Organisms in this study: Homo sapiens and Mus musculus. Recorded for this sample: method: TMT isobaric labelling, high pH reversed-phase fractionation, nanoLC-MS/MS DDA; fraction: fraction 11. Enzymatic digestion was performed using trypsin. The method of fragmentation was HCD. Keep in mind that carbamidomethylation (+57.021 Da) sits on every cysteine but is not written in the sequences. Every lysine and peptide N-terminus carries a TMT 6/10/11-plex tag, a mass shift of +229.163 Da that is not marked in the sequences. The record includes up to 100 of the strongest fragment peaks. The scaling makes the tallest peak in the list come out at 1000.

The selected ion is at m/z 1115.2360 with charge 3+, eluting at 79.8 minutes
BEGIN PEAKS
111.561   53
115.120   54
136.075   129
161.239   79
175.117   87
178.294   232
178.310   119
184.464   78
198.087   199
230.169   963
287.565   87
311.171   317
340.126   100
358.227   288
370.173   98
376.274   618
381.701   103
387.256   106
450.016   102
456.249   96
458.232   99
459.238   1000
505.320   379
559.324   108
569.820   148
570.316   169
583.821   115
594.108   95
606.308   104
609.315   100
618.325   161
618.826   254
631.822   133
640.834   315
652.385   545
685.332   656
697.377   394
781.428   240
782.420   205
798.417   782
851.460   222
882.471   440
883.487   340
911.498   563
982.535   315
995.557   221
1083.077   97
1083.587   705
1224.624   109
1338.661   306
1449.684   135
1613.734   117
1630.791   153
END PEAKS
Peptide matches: {"NDPEILAM(+15.99)TNLVSAYQNNDITEFEK": "98%"}
Modifications: oxidation on M8 | Formula: C140[13C]8H233N33[15N]2O50S | Error: +5.0 ppm | Matched intensity: 53% | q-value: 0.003 | Neutral mass: 3342.686 Da | Stretches of unproven order: N1-D2, P3-E4, M8-Q16, N18-D19
Ion assignments:
  136.075 immonium Y
  230.169 tag ion
  376.274 y1
  459.238 b2
  505.320 y2
  652.385 y3
  685.332 b4
  781.428 y4
  798.417 b5
  882.471 y5
  911.498 b6
  982.535 b7
  995.557 y6
  1224.624 y8
  1338.661 y9